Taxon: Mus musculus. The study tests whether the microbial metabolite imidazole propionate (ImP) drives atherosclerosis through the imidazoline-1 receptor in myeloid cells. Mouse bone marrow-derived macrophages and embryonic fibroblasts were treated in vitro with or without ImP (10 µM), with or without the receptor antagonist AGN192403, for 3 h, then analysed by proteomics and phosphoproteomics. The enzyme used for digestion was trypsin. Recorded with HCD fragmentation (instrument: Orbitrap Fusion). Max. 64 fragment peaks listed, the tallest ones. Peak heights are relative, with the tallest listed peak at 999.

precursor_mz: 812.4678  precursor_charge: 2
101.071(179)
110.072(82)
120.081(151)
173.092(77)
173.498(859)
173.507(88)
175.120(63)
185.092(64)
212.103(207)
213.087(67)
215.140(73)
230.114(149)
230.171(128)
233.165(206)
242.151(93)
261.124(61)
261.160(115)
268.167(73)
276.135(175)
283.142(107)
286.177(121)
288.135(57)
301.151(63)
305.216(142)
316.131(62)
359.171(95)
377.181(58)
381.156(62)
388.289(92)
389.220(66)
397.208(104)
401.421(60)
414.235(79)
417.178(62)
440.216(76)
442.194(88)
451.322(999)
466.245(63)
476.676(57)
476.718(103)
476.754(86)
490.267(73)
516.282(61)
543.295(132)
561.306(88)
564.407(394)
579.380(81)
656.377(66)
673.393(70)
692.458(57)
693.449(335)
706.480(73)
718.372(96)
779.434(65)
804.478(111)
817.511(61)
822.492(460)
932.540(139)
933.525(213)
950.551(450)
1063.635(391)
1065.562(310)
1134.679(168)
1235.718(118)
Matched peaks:
451.32,y1
822.49,y4
950.55,y5
564.41,y2
1063.64,y6
693.45,y3
933.53,y5-NH3
212.10,internal-QT-H2O
233.17,a2
101.07,imm Q
276.14,internal-FQ
1134.68,y7
120.08,imm F
230.11,internal-QT
305.22,whole tag
932.54,y5-H2O
543.30,b5-H2O
286.18,internal-TAL
1235.72,y8
261.16,b2
804.48,y4-H2O
283.14,internal-QTA-H2O
359.17,internal-FQT-H2O
242.15,internal-LQ
561.31,b5
414.24,internal-QTAL
173.09,internal-TA
490.27,b4
268.17,internal-TAL-H2O
673.39,y9-H2O++
389.22,b3
656.38,b6-H2O
301.15,internal-QTA
377.18,internal-FQT
What it could be:
1. LFQTALQEEIK(+304.21) [almost certain]
Mods: a TMTpro tag on K11 | Chemical formula: C68[13C]7H123N15[15N]2O22 | Calculated mass: 1622.9204 Da | Precursor error: +0.4 ppm | Intensity explained: 66% | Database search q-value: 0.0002 | Neutral mass: 1622.921 Da | Order not fixed by the main ion series: L1-F2